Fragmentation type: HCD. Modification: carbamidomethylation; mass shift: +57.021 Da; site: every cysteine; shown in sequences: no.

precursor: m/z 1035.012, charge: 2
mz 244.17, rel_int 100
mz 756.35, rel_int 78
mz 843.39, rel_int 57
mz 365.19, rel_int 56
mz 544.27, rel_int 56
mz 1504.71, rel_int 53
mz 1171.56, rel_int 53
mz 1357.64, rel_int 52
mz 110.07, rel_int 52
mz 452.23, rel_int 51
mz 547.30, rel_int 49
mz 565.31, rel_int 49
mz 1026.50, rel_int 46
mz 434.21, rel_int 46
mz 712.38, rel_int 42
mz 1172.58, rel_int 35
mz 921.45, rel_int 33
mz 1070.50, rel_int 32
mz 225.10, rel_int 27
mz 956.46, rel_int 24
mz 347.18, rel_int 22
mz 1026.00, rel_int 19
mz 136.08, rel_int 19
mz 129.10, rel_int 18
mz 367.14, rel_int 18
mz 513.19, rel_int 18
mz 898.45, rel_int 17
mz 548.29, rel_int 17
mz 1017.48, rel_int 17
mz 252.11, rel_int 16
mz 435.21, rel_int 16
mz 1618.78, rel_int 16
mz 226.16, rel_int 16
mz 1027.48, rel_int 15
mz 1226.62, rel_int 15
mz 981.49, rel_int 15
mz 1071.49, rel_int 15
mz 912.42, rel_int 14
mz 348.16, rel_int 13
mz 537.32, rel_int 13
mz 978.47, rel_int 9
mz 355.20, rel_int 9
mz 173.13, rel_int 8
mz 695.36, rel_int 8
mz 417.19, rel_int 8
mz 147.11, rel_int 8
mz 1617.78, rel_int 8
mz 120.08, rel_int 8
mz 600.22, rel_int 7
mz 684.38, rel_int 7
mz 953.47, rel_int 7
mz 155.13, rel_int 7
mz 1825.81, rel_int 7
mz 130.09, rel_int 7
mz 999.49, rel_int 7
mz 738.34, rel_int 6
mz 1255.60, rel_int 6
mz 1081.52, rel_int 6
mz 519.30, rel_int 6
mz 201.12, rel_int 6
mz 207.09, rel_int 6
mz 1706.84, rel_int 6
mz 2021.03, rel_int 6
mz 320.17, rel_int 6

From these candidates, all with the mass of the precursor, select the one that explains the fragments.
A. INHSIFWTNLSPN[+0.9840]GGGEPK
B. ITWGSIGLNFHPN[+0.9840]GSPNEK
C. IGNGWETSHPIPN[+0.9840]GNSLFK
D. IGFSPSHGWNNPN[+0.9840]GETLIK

Choose A, INHSIFWTNLSPN[+0.9840]GGGEPK.

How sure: 99%
Peak annotations:
110.07 H immonium
120.08 F immonium
129.10 y_1-H2O
130.09 y_1-NH3
147.11 y_1
173.13 internal SI-CO
201.12 internal SI
207.09 internal HS-H2O
225.10 internal HS
226.16 y_2-H2O
244.17 y_2
252.11 internal NH
347.18 b_3-H2O
348.16 b_3-NH3
355.20 y_3-H2O
365.19 b_3
434.21 b_4-H2O
435.21 b_4-NH3
452.23 b_4
513.19 internal PN[+0.9840]GGGE
537.32 a_5
544.27 y_6
547.30 b_5-H2O
548.29 b_5-NH3
565.31 b_5
695.36 b_6-NH3
712.38 b_6
738.34 y_8-H2O
756.35 y_8
843.39 y_9
898.45 b_7
912.42 y_17-H2O++
921.45 y_17++
956.46 y_10
978.47 y_18++
981.49 b_8-H2O
999.49 b_8
1026.00 precursor-H2O++
1026.50 precursor-NH3++
1070.50 y_11
1171.56 y_12
1226.62 b_10
1357.64 y_13
1504.71 y_14
1617.78 y_15
1618.78 y_15 isotope